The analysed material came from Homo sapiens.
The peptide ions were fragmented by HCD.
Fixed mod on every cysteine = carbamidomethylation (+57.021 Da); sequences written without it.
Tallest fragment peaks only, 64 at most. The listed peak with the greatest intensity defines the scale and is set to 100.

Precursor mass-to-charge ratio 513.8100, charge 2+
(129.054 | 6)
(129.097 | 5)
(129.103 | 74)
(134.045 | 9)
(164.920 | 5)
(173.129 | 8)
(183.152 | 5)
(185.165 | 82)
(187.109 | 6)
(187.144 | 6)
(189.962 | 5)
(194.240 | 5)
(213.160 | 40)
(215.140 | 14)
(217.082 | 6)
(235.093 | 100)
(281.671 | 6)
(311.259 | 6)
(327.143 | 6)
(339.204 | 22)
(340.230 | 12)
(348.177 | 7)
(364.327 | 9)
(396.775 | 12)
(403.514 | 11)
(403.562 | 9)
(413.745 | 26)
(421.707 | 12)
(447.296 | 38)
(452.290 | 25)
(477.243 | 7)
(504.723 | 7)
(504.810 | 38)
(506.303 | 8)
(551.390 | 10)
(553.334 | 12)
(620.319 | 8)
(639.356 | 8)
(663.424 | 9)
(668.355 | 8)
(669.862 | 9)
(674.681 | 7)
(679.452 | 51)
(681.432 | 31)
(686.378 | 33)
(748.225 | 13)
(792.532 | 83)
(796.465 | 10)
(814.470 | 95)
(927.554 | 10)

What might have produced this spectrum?
VLKPIQLTD
Certainty: 90%

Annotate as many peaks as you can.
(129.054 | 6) ?
(129.097 | 5) ?
(129.103 | 74) ?
(134.045 | 9) y1+
(164.920 | 5) ?
(173.129 | 8) ?
(183.152 | 5) ?
(185.165 | 82) a2+
(187.109 | 6) ?
(187.144 | 6) internal-LT-CO
(189.962 | 5) ?
(194.240 | 5) ?
(213.160 | 40) b2+
(215.140 | 14) internal-LT
(217.082 | 6) y2-H2O+
(235.093 | 100) y2+
(281.671 | 6) ?
(311.259 | 6) ?
(327.143 | 6) ?
(339.204 | 22) internal-PIQ
(340.230 | 12) b6++
(348.177 | 7) y3+
(364.327 | 9) ?
(396.775 | 12) b7++
(403.514 | 11) ?
(403.562 | 9) ?
(413.745 | 26) ?
(421.707 | 12) ?
(447.296 | 38) b8++
(452.290 | 25) internal-PIQL
(477.243 | 7) ?
(504.723 | 7) ?
(504.810 | 38) precursor-H2O++
(506.303 | 8) ?
(551.390 | 10) b5+
(553.334 | 12) internal-PIQLT
(620.319 | 8) ?
(639.356 | 8) ?
(663.424 | 9) ?
(668.355 | 8) ?
(669.862 | 9) ?
(674.681 | 7) ?
(679.452 | 51) b6+
(681.432 | 31) ?
(686.378 | 33) y6+
(748.225 | 13) ?
(792.532 | 83) b7+
(796.465 | 10) y7-H2O+
(814.470 | 95) y7+
(927.554 | 10) y8+